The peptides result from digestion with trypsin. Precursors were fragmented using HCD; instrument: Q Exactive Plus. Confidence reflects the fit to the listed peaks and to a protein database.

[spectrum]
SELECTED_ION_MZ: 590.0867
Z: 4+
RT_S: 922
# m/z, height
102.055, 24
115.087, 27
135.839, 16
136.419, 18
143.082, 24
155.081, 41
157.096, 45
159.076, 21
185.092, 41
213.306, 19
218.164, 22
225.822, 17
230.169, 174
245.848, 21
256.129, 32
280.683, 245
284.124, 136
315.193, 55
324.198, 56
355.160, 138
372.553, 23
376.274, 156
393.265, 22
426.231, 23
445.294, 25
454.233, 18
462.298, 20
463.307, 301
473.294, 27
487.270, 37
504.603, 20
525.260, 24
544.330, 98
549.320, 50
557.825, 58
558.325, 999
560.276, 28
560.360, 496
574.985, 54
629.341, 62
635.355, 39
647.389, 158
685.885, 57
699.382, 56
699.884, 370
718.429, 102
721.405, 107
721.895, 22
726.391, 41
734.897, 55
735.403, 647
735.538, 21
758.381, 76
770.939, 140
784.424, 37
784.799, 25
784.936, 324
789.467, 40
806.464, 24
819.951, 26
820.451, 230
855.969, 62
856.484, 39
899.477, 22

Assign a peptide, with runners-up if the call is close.
[TMT6plex]-GEAAAEK[TMT6plex]PGEAVAASPSK[TMT6plex] [0.99]

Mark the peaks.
{"imm(E)": 102.055, "AA-CO internal": 115.087, "AA internal": 143.082, "PG internal": 155.081, "SP-CO internal": 157.096, "AS internal": 159.076, "SP internal": 185.092, "tag ion": 230.169, "ASP internal": 256.129, "y3^2+": 280.683, "PGE internal": 284.124, "y4-H2O^2+": 315.193, "y4^2+": 324.198, "PGEA internal": 355.160, "y1": 376.274, "y2-H2O": 445.294, "y2": 463.307, "b3": 487.270, "b7-H2O^2+": 549.320, "b7^2+": 558.325, "y3": 560.360, "b5": 629.341, "b9^2+": 635.355, "y4": 647.389, "b10^2+": 699.884, "y5": 718.429, "b11-H2O^2+": 726.391, "b11^2+": 735.403, "b6": 758.381, "b12^2+": 784.936, "y6": 789.467, "b13^2+": 820.451, "b14^2+": 855.969, "y13-NH3^2+": 856.484, "b15^2+": 899.477}

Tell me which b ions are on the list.
b3, b5, b6, b7, b9, b10, b11, b12, b13, b14 and b15.

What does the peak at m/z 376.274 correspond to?
Assignment for m/z 376.274: y1, i.e. the last residue (K), charge 1+.

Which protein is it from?
Myristoylated alanine-rich C-kinase substrate (MARCKS, P16527), residues 12 to 29.